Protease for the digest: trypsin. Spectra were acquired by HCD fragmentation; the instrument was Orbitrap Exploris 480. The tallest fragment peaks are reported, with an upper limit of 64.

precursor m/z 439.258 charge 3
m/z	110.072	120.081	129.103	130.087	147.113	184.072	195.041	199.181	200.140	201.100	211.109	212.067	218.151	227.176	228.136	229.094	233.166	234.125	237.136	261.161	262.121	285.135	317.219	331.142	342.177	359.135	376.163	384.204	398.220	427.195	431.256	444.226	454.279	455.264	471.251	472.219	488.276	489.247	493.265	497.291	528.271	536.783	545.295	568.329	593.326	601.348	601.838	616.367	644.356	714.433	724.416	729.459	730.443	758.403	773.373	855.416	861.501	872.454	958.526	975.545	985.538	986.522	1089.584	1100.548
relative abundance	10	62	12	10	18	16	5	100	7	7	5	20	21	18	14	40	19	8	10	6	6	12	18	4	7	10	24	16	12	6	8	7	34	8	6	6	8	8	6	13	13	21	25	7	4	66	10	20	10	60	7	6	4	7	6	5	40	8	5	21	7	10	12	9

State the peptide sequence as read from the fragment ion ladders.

In neutral form, the 3+ precursor at m/z 439.258 has a mass of 1314.752 Da.

y series, reading in from the C-terminus, initial value water plus a proton (19.018):
y1 147.113: +128.095 = K
y2 218.151: +71.038 = A
y3 317.219: +99.068 = V
y4 454.279: +137.060 = H
y5 601.348: +147.069 = F
y6 714.433: +113.085 = L/I
y7 861.501: +147.068 = F
y8 975.545: +114.044 = N
y9 1089.584: +114.039 = N
Remaining mass between the last y ion and MH+: 226.18 = a mass that would fit L/I + L/I

b ions in order from the N-terminus, measured from a proton (1.007):
b2 227.176: +226.169 = a mass that would fit L/I + L/I
b4 455.264: +228.088 = a gap that fits M + P, or N + N (order open)

Reading, N- to C-terminus: {226.169}NNFLFHVAK (unresolved stretches are given as masses). Leu and Ile weigh the same, so both are written L.

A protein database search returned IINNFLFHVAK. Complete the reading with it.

- II: calculated 226.168, observed 226.169
Its calculated mass is 1314.745 Da, and the precursor gives 1314.752.

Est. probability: 99%
Peak identities: 199.181 a2; 601.348 y5; 120.081 F immonium; 714.433 y6; 229.094 int. NN; 861.501 y7; 454.279 y4; 545.295 y9^2; 376.163 int. NNF; 218.151 y2; 536.783 y9-NH3^2; 975.545 y8; 233.166 int. FL-CO; 147.113 y1; 227.176 b2; 317.219 y3; 384.204 int. FHV; 228.136 int. IN; 497.291 int. LFHV; 129.103 y1-H2O; 398.220 int. LFH; 1089.584 y9; 285.135 int. FH; 110.072 H immonium; 601.838 y10^2; 130.087 y1-NH3; 237.136 int. HV; 234.125 int. NF-CO; 431.256 y7^2; 488.276 y8^2; 489.247 int. INNF; 455.264 b4; 342.177 int. INN; 200.140 y2-H2O; 201.100 int. NN-CO; 262.121 int. NF; 261.161 int. FL; 958.526 y8-NH3; 593.326 y10-NH3^2